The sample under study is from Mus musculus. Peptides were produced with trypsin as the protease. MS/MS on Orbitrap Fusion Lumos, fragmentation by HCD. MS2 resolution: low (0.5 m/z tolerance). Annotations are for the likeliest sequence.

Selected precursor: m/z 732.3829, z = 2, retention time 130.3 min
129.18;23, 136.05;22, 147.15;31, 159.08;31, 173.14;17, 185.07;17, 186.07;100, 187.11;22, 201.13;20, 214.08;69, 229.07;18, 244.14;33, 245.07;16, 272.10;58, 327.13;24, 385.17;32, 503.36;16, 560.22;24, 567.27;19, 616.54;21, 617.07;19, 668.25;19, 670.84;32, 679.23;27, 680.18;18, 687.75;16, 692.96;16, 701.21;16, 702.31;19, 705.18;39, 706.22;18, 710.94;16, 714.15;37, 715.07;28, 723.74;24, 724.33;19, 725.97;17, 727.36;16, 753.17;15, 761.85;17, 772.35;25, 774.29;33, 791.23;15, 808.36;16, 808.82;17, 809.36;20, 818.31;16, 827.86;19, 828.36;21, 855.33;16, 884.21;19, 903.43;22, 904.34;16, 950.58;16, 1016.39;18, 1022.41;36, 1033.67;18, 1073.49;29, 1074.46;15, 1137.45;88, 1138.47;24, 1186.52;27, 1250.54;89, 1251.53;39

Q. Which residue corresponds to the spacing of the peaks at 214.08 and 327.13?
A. Gap: 113.05 | Match: leucine or isoleucine (L/I) | Residue mass: 113.08

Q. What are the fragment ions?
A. y2 = 272.10; y3 = 385.17; y6 = 774.29; y8 = 1022.41; y9 = 1137.45; y10 = 1250.54; b2 = 214.08; b3 = 327.13; y7-H2O = 903.43; a2 = 186.07; y9 iso1 = 1138.47; y10 iso1 = 1251.53

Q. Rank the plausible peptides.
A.
#1 NVLDTM[Oxidation]FELLPR: secure

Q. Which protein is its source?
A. Two pore calcium channel protein 1 (Tpcn1, Q9EQJ0), residues 556 to 567.